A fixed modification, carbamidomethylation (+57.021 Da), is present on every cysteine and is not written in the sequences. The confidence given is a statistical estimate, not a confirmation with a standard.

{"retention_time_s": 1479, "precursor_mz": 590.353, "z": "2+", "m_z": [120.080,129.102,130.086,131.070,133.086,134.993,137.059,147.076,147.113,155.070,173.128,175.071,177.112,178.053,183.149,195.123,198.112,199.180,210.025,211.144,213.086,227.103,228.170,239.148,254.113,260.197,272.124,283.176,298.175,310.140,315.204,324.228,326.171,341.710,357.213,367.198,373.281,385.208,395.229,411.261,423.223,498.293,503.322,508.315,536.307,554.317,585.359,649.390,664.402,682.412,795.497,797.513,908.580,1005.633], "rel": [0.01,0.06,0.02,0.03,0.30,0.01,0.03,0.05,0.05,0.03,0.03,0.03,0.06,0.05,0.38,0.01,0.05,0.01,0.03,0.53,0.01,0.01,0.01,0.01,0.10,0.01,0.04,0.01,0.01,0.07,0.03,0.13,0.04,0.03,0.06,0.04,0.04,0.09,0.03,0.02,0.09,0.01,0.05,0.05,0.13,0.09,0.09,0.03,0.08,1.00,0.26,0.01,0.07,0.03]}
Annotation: 147.113 -> y1 +K; 260.197 -> y2 +L; 373.281 -> y3 +L; 585.359 -> y5 +PD; 682.412 -> y6 +P; 341.710 -> y6++; 795.497 -> y7 +L; 908.580 -> y8 +L; 1005.633 -> y9 +P; 503.322 -> y9++; 175.071 -> b2 +SS; 272.124 -> b3 +P; 385.208 -> b4 +L; 498.293 -> b5 +L; 129.102 -> y1-H2O; 130.086 -> y1-NH3; 664.402 -> y6-H2O; 254.113 -> b3-H2O; 367.198 -> b4-H2O; 147.076 -> a2; 357.213 -> a4; 183.149 -> internal PL-CO; 211.144 -> internal PL; 213.086 -> internal PD; 298.175 -> internal SPL; 310.140 -> internal PPD; 324.228 -> internal PLL; 326.171 -> internal PDL; 411.261 -> internal SPLL; 423.223 -> internal LPPD; 536.307 -> internal PPDLL
Hits:
1. SSPLLPPDLLK [almost certain, 99%]
Modified residues: none; Chemical formula: C55H94N12O16; Calculated mass: 1178.6911 Da; Bonds covered: 8 of 10; Source protein: Nonsense-mediated mRNA decay factor SMG7 (Smg7, Q5RJH6); Residues: 869-879; Species: Mus musculus; Residues the ladder does not order: P7-D8

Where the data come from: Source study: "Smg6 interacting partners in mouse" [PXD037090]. The origin of the sample is Mus musculus. Sample details: material: testis lysate; treatment: immunoprecipitation with anti-SMG7. Protease: trypsin. Instrument: LTQ Orbitrap Elite, HCD.